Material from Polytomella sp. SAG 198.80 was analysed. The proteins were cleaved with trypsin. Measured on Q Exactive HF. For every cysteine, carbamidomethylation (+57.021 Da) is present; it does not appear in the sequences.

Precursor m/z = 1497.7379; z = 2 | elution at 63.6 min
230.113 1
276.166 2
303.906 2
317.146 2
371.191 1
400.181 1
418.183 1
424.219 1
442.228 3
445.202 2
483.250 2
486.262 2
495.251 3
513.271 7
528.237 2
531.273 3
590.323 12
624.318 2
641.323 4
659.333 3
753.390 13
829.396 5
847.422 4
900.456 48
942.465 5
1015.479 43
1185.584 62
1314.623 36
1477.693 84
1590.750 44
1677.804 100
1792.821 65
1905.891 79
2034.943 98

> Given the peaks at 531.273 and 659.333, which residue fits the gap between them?
A difference of 128.060 is observed; it matches glutamine (Q), residue mass 128.059.

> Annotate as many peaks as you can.
1677.80 y14; 2034.94 y17; 1477.69 y12; 1905.89 y16; 1792.82 y15; 1185.58 y10; 900.46 y7; 1590.75 y13; 1015.48 y8; 1314.62 y11; 753.39 y6; 590.32 y5; 513.27 b6-H2O; 829.40 b9-H2O; 847.42 b9; 641.32 b7-H2O; 659.33 b7; 442.23 b5-H2O; 531.27 b6; 317.15 internal QTS; 486.26 y4-NH3; 276.17 y2; 371.19 b4-H2O; 230.11 internal QT

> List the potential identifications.
TLSSAAQTSIELDSLYEGIDFYSNITR
Certainty: 99%

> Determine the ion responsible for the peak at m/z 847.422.
At m/z 847.422 the ion is b9, which denotes the first 9 residues (TLSSAAQTS), charge 1+.

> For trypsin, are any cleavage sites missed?
Missed sites: 0.

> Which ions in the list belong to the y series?
y2, y5, y6, y7, y8, y10, y11, y12, y13, y14, y15, y16 and y17.